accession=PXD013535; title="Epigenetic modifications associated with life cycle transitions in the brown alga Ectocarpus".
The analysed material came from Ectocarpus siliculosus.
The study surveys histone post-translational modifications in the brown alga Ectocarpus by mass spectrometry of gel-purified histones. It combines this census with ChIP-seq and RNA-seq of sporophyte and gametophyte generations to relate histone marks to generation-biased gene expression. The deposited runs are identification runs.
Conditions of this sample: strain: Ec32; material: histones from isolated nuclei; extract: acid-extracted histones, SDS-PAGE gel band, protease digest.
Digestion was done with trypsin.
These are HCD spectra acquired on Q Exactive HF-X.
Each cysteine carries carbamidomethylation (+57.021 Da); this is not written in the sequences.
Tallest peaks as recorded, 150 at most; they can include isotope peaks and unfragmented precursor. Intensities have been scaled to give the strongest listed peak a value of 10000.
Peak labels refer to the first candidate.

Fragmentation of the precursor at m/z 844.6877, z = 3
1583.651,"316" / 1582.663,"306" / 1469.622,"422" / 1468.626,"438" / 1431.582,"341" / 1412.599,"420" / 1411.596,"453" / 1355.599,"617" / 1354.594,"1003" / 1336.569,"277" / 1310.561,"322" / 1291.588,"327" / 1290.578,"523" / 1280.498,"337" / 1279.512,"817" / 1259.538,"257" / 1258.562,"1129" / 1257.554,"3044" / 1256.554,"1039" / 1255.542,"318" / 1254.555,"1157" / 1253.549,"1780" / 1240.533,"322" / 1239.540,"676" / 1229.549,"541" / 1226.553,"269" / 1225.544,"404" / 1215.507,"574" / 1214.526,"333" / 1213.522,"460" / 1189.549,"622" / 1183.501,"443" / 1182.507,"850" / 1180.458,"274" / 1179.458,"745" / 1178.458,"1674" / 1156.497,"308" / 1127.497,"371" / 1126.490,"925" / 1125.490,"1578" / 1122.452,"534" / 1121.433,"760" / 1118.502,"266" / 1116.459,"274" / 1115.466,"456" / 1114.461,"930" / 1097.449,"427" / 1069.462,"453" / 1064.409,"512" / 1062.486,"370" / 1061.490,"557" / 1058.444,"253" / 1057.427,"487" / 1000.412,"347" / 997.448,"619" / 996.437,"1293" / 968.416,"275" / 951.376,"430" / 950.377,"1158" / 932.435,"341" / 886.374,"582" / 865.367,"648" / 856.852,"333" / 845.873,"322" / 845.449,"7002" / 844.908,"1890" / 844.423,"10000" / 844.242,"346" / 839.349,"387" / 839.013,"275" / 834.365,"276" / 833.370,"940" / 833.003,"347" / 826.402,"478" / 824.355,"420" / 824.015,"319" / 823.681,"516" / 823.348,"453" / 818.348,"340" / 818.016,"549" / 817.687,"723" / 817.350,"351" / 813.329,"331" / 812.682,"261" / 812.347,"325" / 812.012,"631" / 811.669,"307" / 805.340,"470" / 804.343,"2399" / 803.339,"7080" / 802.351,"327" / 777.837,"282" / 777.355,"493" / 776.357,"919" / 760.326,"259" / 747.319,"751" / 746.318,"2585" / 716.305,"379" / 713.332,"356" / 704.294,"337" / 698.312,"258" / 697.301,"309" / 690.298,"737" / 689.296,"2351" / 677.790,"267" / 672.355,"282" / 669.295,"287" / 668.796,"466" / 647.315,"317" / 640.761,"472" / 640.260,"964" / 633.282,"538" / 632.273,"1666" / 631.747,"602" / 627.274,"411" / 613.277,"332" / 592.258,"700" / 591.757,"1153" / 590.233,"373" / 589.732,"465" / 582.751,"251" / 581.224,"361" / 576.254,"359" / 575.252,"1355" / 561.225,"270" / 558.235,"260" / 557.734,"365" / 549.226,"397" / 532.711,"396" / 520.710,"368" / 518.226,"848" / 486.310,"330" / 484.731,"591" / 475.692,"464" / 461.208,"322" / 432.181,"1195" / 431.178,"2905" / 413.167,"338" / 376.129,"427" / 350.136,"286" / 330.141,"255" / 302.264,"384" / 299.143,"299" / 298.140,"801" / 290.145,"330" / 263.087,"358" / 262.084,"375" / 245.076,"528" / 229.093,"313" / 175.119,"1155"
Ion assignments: y1 (175.119), y2 (290.145), y4 (461.208), y5 (518.226), y6 (575.252), y7 (632.273), y8 (689.296), y9 (746.318), y10 (803.339), y11 (950.377), y11++ (475.692), y12 (1064.409), y12++ (532.711), y13 (1121.433), y13++ (561.225), y14 (1178.458), y14++ (589.732), y15 (1279.512), y15++ (640.260), y17++ (704.294), b5 (647.315), b6 (776.357), b7 (833.370), b8 (996.437), b9 (1125.490), b10 (1182.507), b10++ (591.757), b11 (1253.549), b11++ (627.274), b12 (1354.594), b12++ (677.790), b13 (1411.596), b14 (1468.626), b15 (1582.663), b16++ (865.367), y11-CH4SO (886.374), y12-CH4SO (1000.412), y14-CH4SO (1114.461), y14-CH4SO++ (557.734), y14-NH3++ (581.224), y15-CH4SO (1215.507), y15-NH3++ (631.747), b9-CH4SO (1061.490), b10-CH4SO (1118.502), b10-H2O++ (582.751), b11-CH4SO (1189.549), b12-H2O (1336.569), b12-H2O++ (668.796), b13-H2O++ (697.301), b16-NH3++ (856.852), a11 (1225.544), p-CH4SO+++ (823.348), p-NH3+++ (839.013), int. GGN (229.093), int. NM[Oxidation] (262.084), int. TGGN (330.141), int. EGY (350.136), int. GGNM[Oxidation] (376.129), y14-CH4SO++ iso1 (558.235), y6 iso1 (576.254), y14++ iso1 (590.233), b10++ iso1 (592.258), y7 iso1 (633.282), y15++ iso1 (640.761), b12-H2O++ iso1 (669.295), y8 iso1 (690.298), y9 iso1 (747.319), b6 iso1 (777.355), y10 iso1 (804.343), y10 iso2 (805.340), p-CH4SO+++ iso1 (823.681), p-CH4SO+++ iso2 (824.015), p-CH4SO+++ iso3 (824.355), p-NH3+++ iso1 (839.349), y11 iso1 (951.376), b8 iso1 (997.448), b9-CH4SO iso1 (1062.486), y14-CH4SO iso1 (1115.466), b9 iso1 (1126.490), b9 iso2 (1127.497), y14 iso1 (1179.458), y14 iso2 (1180.458), b10 iso1 (1183.501), a11 iso1 (1226.553), b11 iso1 (1254.555), b12 iso1 (1355.599), b13 iso1 (1412.599), b14 iso1 (1469.622)
Best match: LTM[Oxidation]REEGYEGATGGNM[Oxidation]GGGGGGGNDR
Probability: 99%
Mods: oxidation on M3 and oxidation on M16; Molecular formula: C97H154N34O42S2; Precursor error: +0.5 ppm; Matched intensity: 57%; Bonds covered: 20 of 25